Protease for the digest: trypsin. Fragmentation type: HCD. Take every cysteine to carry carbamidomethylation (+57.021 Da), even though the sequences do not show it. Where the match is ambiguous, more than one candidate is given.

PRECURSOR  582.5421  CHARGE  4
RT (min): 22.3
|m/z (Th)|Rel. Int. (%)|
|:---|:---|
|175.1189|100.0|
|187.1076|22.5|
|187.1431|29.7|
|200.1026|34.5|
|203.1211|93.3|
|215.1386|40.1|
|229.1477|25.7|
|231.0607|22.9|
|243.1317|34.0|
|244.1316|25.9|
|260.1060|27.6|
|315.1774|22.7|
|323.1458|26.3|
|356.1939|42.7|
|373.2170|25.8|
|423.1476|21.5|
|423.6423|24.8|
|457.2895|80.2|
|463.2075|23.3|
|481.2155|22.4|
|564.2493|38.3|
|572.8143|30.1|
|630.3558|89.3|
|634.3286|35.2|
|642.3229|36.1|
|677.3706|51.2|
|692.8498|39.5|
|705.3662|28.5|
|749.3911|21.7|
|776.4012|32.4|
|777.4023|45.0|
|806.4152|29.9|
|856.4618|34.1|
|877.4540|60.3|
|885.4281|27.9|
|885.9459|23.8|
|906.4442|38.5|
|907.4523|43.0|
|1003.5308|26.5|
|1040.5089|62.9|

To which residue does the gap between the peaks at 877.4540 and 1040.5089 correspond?
The two peaks differ by 163.0549; this matches tyrosine (Y), residue mass 163.0633.

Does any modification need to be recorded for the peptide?
Modified: yes (deamidation on N11).

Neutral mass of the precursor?
The expression (m/z − 1.00728) × 4 evaluates to 2326.139 Da.

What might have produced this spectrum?
#1 VMQAQGSQLTN[Deamidated]KYAEGYPGKR	probable

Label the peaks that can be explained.
175.1189 -> y1, 457.2895 -> y4, 229.1477 -> y4 2+, 677.3706 -> y6, 806.4152 -> y7, 877.4540 -> y8, 1040.5089 -> y9, 642.3229 -> y11 2+, 692.8498 -> y12 2+, 749.3911 -> y13 2+, 885.4281 -> y16 2+, 203.1211 -> a2, 187.1431 -> int(LT-CO), 200.1026 -> int(QA), 215.1386 -> int(LT), 244.1316 -> int(N[Deamidated]K), 260.1060 -> int(MQ)

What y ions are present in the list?
y1, y4, y6, y7, y8, y9, y11, y12, y13 and y16.

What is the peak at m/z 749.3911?
You are looking at y13 2+ at m/z 749.3911, which corresponds to the last 13 residues (LTNKYAEGYPGKR), charge 2+.

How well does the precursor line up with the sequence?
The calculated value is m/z 582.5417, and the resulting error is +0.7 ppm.